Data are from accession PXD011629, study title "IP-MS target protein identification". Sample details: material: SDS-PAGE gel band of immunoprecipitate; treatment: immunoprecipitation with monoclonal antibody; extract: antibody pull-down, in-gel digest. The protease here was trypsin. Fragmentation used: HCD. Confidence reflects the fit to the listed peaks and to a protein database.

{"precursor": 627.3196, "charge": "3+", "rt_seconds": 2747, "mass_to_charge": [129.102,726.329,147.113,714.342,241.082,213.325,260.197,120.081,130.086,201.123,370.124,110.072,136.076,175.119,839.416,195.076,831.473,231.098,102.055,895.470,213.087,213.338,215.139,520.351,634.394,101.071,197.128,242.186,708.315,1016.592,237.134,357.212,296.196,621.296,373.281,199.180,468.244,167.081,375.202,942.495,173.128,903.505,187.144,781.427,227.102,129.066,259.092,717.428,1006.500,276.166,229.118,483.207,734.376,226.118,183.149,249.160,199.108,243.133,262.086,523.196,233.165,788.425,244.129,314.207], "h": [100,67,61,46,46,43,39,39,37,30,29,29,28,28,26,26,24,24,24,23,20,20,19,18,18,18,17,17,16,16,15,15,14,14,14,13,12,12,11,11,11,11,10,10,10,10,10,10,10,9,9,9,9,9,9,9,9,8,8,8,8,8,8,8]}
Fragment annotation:
101.071,Q immonium
102.055,a1
120.081,F immonium
129.102,y1-H2O
130.086,y1-NH3
147.113,y1
187.144,y3^2
231.098,a2
241.082,b2-H2O
242.186,y2-H2O
259.092,b2
260.197,y2
357.212,int. LKD
370.124,b3-H2O
373.281,y3
375.202,int. NFL
483.207,b4-H2O
520.351,y4
523.196,int. NM[Oxidation]NF
634.394,y5
717.428,y6-CH4SO
726.329,b6-H2O
781.427,y6
831.473,y7-CH4SO
839.416,b7-H2O
895.470,y7
1006.500,y8-NH3
Candidate: EEELKDIQNM[Oxidation]NFLLK (near certain)
Modifications: oxidation on M10
Calculated mass: 1878.9397 Da
Precursor error: -1.5 ppm
Explained intensity: 55%
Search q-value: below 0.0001
Protein: Kinectin (KTN1, Q86UP2)
Protein positions: 634-648
Order taken from the database: E3-Q8